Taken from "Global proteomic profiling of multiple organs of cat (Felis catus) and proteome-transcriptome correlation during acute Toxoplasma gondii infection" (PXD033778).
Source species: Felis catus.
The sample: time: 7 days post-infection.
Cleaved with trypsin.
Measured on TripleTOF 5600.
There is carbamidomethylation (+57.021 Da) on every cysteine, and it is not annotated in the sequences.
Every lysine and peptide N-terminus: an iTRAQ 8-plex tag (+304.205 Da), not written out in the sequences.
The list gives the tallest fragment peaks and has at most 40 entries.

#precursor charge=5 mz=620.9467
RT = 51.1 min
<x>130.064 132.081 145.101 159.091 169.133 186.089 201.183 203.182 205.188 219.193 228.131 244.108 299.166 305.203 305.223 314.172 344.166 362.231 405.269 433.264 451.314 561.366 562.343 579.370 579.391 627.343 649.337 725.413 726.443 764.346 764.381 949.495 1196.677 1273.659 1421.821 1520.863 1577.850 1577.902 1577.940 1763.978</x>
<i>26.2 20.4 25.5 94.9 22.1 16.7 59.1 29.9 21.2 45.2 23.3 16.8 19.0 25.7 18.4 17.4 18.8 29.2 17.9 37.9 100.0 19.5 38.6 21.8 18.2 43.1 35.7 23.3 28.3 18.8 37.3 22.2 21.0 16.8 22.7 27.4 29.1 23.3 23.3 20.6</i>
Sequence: GATDDKGPVAGWLNALEAFQK (near certain, 99%)
Molecular formula: C119[13C]21H222N35[15N]3O40 | Theoretical neutral mass: 3099.7121 Da | Mass error: -4.8 ppm | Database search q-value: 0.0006 | Source protein: Cytosolic non-specific dipeptidase (CNDP2, A0ABI7X4T6) | Location: 129-149 | Species: Felis catus
Ion assignments:
- imm W, 159.091
- LN internal, 228.131
- GW internal, 244.108
- LNA internal, 299.166
- b1, 362.231
- a2, 405.269
- b2, 433.264
- y1, 451.314
- y2-NH3, 562.343
- y2, 579.370
- b7++, 627.343
- b4, 649.337
- b9++, 725.413
- y3, 726.443
- b5, 764.381
- b6, 1196.677
- b10, 1520.863
- b11, 1577.850
- b12, 1763.978